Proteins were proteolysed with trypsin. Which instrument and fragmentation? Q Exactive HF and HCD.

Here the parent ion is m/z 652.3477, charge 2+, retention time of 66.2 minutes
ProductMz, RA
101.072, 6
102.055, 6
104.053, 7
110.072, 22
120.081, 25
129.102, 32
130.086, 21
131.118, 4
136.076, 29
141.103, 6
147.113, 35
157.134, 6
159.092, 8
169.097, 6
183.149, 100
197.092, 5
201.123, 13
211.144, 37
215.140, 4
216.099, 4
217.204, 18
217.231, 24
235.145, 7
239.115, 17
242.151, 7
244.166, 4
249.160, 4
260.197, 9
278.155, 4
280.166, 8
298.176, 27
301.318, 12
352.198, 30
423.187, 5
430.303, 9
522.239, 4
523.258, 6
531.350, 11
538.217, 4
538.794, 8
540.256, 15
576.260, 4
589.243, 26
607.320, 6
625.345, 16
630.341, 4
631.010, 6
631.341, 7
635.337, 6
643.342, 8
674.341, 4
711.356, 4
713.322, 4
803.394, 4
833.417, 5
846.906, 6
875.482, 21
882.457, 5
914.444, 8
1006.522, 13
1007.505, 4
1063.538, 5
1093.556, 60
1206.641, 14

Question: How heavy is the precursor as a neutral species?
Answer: 1302.681 Da, which is the difference m/z − 1.00728 multiplied by 2.

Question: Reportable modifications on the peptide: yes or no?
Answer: The answer is no.

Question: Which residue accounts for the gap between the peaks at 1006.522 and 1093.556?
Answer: The observed gap, 87.034, agrees with the residue mass of serine (S), 87.032.

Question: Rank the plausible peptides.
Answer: PLSMSEQTGLLK
Est. probability: 99%

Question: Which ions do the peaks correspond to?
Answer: [(147.113, "y1"), (260.197, "y2"), (430.303, "y4"), (531.350, "y5"), (875.482, "y8"), (1006.522, "y9"), (1093.556, "y10"), (1206.641, "y11"), (211.144, "b2"), (298.176, "b3"), (129.102, "y1-H2O"), (130.086, "y1-NH3"), (280.166, "b3-H2O"), (183.149, "a2"), (643.342, "parent-H2O^2+"), (201.123, "int(LS)"), (101.072, "imm Q"), (102.055, "imm E"), (104.053, "imm M")]

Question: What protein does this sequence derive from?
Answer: Zinc finger E-box-binding homeobox 2 (Zeb2, Q9R0G7), residues 378 to 389.

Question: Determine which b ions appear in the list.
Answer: b2 and b3.

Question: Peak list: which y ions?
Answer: y1, y2, y4, y5, y8, y9, y10 and y11.

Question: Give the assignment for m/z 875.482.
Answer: m/z 875.482 represents y8, namely the last 8 residues (SEQTGLLK), charge 1+.